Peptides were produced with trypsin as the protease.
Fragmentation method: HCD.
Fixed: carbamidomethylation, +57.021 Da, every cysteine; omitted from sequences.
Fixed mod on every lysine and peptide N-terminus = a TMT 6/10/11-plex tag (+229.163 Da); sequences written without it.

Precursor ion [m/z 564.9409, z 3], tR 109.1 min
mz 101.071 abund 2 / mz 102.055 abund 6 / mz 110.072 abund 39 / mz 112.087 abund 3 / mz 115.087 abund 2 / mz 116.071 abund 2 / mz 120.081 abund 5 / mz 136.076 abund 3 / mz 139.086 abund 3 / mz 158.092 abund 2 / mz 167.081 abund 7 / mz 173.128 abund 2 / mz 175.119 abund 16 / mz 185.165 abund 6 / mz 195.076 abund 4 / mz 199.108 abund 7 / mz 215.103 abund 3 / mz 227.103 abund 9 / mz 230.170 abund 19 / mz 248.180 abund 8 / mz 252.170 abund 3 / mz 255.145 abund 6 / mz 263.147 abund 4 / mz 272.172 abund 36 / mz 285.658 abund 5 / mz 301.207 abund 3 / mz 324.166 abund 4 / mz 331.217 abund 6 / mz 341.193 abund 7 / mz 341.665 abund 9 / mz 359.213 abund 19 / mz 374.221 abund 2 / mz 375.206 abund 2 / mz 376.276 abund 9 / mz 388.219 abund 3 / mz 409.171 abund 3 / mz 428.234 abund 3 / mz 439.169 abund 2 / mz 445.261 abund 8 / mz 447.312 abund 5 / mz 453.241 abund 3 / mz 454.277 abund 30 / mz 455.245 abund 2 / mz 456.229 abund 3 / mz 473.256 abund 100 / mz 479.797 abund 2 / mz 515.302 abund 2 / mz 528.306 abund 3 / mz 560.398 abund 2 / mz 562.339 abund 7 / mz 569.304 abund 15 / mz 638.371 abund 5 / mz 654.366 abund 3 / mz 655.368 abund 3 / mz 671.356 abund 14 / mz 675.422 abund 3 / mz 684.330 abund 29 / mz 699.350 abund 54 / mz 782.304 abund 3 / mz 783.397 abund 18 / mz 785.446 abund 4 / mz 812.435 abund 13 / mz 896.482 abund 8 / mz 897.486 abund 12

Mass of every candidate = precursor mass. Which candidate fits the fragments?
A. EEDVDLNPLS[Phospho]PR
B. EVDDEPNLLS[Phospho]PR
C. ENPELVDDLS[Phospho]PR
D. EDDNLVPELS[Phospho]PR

C

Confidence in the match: confident, 99%
Explained peaks: imm. E at 102.055, imm. R-NH3 at 112.087, y1-NH3 at 158.092, y1 at 175.119, internal PE-CO at 199.108, internal VD at 215.103, internal PE at 227.103, intact tag at 230.170, y2-NH3 at 255.145, y2 at 272.172, a1 at 331.217, y3-H3PO4 at 341.193, b1 at 359.213, y3 at 439.169, a2 at 445.261, y4-H3PO4 at 454.277, b2-H2O at 455.245, b2-NH3 at 456.229, b2 at 473.256, y5-H3PO4 at 569.304, a4 at 671.356, y6-H3PO4 at 684.330, b4 at 699.350, y6 at 782.304, y7-H3PO4 at 783.397, b5 at 812.435, y8-H3PO4 at 896.482